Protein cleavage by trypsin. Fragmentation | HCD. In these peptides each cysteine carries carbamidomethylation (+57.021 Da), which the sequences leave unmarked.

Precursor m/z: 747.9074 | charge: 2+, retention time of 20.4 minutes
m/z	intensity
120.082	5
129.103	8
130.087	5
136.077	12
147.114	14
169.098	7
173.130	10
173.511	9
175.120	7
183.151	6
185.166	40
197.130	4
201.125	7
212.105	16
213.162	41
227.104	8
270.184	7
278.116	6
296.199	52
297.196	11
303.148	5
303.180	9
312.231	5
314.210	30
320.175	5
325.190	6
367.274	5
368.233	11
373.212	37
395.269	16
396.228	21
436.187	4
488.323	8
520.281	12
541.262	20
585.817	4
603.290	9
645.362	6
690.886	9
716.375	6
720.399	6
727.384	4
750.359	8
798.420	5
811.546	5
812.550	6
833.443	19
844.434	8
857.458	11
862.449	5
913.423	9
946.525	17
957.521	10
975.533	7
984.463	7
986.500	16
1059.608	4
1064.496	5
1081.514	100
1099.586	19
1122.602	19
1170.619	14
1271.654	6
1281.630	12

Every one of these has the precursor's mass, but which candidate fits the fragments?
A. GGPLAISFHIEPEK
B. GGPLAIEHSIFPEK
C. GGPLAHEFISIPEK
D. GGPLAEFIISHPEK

Candidate B. b and y ions matched to peaks: 11 for A, 16 for B, 10 for C and 10 for D.

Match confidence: near certain, 99%
Labelled peaks: 373.212 = y3+ | 396.228 = b5+ | 1099.586 = y9+ | 1122.602 = b11+ | 395.269 = PLAI internal | 986.500 = y8+ | 212.105 = b3+ | 147.114 = y1+ | 1170.619 = y10+ | 520.281 = y4+ | 297.196 = a4+ | 368.233 = a5+ | 857.458 = y7+ | 957.521 = b10-H2O+ | 690.886 = y12++ | 129.103 = y1-H2O+ | 844.434 = b9-H2O+ | 975.533 = b10+ | 720.399 = y6+ | 325.190 = b4+ | 120.082 = imm F | 130.087 = y1-NH3+ | 862.449 = b9+ | 585.817 = y10++